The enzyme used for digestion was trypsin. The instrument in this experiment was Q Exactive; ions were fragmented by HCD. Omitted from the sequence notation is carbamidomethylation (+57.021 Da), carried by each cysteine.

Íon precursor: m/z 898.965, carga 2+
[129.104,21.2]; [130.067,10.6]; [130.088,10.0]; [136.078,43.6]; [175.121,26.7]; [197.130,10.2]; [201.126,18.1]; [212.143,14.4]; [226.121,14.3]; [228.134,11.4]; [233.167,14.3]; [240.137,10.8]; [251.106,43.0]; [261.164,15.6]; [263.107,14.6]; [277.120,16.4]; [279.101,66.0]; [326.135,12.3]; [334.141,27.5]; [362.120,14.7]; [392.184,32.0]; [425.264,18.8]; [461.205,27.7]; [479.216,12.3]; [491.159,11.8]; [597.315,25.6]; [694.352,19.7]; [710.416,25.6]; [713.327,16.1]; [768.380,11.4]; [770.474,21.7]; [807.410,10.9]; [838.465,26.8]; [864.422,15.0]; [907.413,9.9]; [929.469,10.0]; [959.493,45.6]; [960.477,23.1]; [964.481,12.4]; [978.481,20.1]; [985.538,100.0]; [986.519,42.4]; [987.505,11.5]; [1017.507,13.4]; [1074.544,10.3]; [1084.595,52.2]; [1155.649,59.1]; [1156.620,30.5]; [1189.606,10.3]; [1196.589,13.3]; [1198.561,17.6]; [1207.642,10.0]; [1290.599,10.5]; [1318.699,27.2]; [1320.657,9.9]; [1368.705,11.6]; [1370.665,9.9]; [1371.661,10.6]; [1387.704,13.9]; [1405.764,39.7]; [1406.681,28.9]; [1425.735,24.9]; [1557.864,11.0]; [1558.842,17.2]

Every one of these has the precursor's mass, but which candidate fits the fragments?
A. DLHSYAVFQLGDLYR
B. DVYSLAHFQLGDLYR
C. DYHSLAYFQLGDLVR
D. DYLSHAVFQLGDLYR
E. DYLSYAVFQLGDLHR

Option E: DYLSYAVFQLGDLHR. Per candidate, the matched b and y ions number 1 for A, 1 for B, 2 for C, 5 for D and 12 for E.

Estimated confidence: almost certain, 99%
Assigned peaks:
136.078 immonium Y
175.121 y1
201.126 internal LS
251.106 a2
279.101 b2
392.184 b3
425.264 y3
461.205 b4-H2O
479.216 b4
597.315 y5
694.352 y12-H2O 2+
713.327 b6
838.465 y7
985.538 y8
1084.595 y9
1155.649 y10
1318.699 y11
1387.704 y12-H2O